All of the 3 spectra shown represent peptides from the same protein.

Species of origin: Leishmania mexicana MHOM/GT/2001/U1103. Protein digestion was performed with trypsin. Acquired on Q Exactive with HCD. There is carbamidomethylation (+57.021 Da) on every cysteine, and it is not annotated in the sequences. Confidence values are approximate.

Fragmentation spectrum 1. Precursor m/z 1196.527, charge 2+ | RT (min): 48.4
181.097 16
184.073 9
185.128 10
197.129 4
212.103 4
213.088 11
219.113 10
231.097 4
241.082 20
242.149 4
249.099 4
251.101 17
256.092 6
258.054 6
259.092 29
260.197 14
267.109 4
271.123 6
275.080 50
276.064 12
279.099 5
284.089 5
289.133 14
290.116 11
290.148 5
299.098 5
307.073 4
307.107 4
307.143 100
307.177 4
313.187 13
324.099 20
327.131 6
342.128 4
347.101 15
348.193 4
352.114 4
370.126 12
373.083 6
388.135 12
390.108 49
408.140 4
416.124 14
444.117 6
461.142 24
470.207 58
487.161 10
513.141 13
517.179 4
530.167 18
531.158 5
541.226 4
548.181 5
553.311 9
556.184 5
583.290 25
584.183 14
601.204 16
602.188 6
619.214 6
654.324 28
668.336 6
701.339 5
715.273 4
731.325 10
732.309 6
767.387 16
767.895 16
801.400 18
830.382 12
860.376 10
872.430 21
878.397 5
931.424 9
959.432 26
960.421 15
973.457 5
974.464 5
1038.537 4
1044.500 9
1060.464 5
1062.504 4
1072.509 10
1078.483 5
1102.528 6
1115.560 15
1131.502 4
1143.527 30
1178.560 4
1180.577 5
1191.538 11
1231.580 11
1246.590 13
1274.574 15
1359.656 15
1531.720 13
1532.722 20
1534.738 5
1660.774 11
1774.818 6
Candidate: NCDASALEGDKETEAFALYCK
Reliability: 99%
Next best: none found
Identified fragments:
- 307.143: y2
- 470.207: y3
- 583.290: y4
- 654.324: y5
- 801.400: y6
- 872.430: y7
- 1102.528: y9
- 1231.580: y10
- 1359.656: y11
- 1531.720: y13
- 1660.774: y14
- 275.080: b2
- 390.108: b3
- 461.142: b4
- 548.181: b5
- 619.214: b6
- 732.309: b7
- 289.133: y2-H2O
- 290.116: y2-NH3
- 258.054: b2-NH3
- 373.083: b3-NH3
- 444.117: b4-NH3
- 530.167: b5-H2O
- 531.158: b5-NH3
- 601.204: b6-H2O
- 602.188: b6-NH3
- 715.273: b7-NH3
- 185.128: int AL
- 213.088: int ET-H2O
- 219.113: int AF
- 231.097: int ET
- 276.064: int CD
- 290.148: int AFA
- 324.099: int YC
- 347.101: int CDA
- 348.193: int ALY
- 1532.722: y13 iso1

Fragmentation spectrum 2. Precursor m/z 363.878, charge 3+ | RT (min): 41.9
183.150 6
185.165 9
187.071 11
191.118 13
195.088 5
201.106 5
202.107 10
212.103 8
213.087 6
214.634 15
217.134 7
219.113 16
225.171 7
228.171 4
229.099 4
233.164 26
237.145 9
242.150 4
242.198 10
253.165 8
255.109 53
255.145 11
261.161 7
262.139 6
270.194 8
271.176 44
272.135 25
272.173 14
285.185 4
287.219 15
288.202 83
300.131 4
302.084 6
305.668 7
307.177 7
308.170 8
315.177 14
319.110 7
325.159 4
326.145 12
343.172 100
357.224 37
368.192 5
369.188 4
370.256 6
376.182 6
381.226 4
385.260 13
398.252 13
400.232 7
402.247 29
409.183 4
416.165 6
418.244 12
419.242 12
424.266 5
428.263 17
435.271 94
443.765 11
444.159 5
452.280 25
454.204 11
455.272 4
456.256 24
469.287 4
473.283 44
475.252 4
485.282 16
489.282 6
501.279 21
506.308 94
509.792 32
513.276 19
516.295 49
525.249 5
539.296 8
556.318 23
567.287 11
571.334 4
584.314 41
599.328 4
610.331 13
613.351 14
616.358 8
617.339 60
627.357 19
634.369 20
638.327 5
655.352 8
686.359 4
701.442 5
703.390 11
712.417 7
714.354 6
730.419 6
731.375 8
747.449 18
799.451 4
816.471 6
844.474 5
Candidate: ADRLQAFLR
Reliability: 99%
Next best: none found
Identified fragments:
- 288.202: y2
- 435.271: y3
- 506.308: y4
- 634.369: y5
- 747.449: y6
- 452.280: y7^2
- 509.792: y8^2
- 187.071: b2
- 343.172: b3
- 456.256: b4
- 584.314: b5
- 655.352: b6
- 270.194: y2-H2O
- 271.176: y2-NH3
- 418.244: y3-NH3
- 489.282: y4-NH3
- 617.339: y5-NH3
- 730.419: y6-NH3
- 443.765: y7-NH3^2
- 501.279: y8-NH3^2
- 325.159: b3-H2O
- 326.145: b3-NH3
- 567.287: b5-NH3
- 638.327: b6-NH3
- 315.177: a3
- 428.263: a4
- 556.318: a5
- 627.357: a6
- 191.118: int AF-CO
- 219.113: int AF
- 233.164: int FL-CO
- 242.150: int LQ
- 261.161: int FL
- 272.135: int DR
- 398.252: int RLQ
- 469.287: int RLQA
- 513.276: int DRLQ

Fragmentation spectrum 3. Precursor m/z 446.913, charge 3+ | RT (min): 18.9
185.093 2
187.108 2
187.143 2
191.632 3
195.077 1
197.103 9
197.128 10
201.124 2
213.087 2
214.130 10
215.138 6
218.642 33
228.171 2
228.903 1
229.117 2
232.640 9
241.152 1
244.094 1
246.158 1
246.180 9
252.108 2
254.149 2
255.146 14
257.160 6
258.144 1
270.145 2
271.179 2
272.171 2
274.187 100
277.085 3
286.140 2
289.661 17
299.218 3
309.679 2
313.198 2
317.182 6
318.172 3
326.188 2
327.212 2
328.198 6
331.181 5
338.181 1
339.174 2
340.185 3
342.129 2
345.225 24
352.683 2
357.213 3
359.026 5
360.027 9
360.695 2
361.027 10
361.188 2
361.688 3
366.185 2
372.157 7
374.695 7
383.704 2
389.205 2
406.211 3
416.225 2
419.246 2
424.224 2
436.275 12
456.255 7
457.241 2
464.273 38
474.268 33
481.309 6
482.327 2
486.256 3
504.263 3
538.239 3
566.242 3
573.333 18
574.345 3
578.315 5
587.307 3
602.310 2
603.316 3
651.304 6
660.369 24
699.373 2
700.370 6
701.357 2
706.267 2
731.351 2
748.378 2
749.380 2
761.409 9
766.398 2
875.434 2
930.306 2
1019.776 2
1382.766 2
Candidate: GRIHNTSVEGLR
Reliability: 99%
Next best: none found
Identified fragments:
- 345.225: y3
- 474.268: y4
- 573.333: y5
- 660.369: y6
- 761.409: y7
- 214.130: b2
- 327.212: b3
- 464.273: b4
- 232.640: b4^2
- 578.315: b5
- 289.661: b5^2
- 340.185: b6^2
- 766.398: b7
- 383.704: b7^2
- 271.179: y2-NH3
- 328.198: y3-NH3
- 456.255: y4-H2O
- 457.241: y4-NH3
- 197.103: b2-NH3
- 331.181: b6-H2O^2
- 748.378: b7-H2O
- 374.695: b7-H2O^2
- 299.218: a3
- 436.275: a4
- 187.108: int SV
- 201.124: int VE-CO
- 229.117: int VE
- 252.108: int HN
- 286.140: int VEG

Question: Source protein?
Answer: Coiled-coil domain-containing protein 135 (LMXM_05_1020, E9AKK8).

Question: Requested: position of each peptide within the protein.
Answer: ADRLQAFLR (11-19), GRIHNTSVEGLR (502-513), NCDASALEGDKETEAFALYCK (854-874).

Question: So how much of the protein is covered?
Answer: The coverage comes to 42 of 919 residues, or 5%.